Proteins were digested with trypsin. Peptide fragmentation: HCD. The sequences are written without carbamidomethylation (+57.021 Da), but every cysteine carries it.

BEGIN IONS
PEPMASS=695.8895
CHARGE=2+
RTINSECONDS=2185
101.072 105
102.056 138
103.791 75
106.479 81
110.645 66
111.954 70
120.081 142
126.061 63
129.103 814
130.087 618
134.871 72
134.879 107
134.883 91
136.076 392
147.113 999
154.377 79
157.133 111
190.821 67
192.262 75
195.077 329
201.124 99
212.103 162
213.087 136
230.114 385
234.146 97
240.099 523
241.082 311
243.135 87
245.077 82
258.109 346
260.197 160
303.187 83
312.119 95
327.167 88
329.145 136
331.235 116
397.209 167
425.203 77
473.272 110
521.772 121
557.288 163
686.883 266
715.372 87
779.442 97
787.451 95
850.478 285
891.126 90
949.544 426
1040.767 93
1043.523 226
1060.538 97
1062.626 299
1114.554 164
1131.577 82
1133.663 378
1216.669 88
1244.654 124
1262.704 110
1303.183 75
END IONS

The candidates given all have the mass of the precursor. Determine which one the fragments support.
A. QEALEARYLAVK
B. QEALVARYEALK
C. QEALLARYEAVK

B.

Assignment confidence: 99%
Peaks accounted for:
* 101.072 = a1
* 102.056 = immonium E
* 129.103 = y1-H2O
* 130.087 = y1-NH3
* 136.076 = immonium Y
* 147.113 = y1
* 230.114 = a2
* 240.099 = b2-H2O
* 241.082 = b2-NH3
* 258.109 = b2
* 260.197 = y2
* 312.119 = b3-NH3
* 329.145 = b3
* 331.235 = y3
* 425.203 = b4-NH3
* 521.772 = b9-H2O++
* 557.288 = b10-H2O++
* 686.883 = prec-H2O++
* 779.442 = y6
* 850.478 = y7
* 949.544 = y8
* 1043.523 = b9-NH3
* 1060.538 = b9
* 1062.626 = y9
* 1114.554 = b10-NH3
* 1131.577 = b10
* 1133.663 = y10
* 1216.669 = a11
* 1244.654 = b11
* 1262.704 = y11